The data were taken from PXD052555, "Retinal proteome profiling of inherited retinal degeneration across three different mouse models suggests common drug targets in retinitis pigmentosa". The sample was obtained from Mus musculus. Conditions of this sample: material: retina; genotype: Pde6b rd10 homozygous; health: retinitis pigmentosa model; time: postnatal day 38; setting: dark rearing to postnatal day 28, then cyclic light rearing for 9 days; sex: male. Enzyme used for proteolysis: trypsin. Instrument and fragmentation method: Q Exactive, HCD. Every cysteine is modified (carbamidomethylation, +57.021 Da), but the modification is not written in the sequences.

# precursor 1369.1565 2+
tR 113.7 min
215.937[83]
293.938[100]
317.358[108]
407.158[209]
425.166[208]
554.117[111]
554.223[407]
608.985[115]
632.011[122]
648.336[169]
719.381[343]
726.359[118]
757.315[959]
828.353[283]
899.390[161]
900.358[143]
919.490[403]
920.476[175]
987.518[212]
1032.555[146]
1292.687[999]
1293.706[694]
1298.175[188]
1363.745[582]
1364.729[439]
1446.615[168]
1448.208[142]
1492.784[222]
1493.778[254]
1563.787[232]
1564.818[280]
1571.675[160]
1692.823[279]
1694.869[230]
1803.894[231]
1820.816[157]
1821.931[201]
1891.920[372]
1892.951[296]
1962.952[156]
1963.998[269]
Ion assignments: y5 = 648.336; y6 +A = 719.381; y8 +SI = 919.490; y11 +PYI = 1292.687; y12 +A = 1363.745; y13 +E = 1492.784; y14 +A = 1563.787; y15 +E = 1692.823; y17 +AQ = 1891.920; y18 +A = 1962.952; y16-NH3 = 1803.894; b4-H2O = 425.166; b7-H2O = 757.315; b8-H2O = 828.353; b9-H2O = 899.390; b9-NH3 = 900.358; y13 isotope = 1493.778
Rank 1: EPESFNAAAQEAEAPYISIACDLIK
Confidence: highly likely, 90%
PTMs: only the fixed ones
Precursor error: +1.2 ppm
Cleavages seen: 10 of 24
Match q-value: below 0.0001
Source protein: Reticulon-4 (Rtn4, Q99P72)
Precursor neutral mass: 2736.298 Da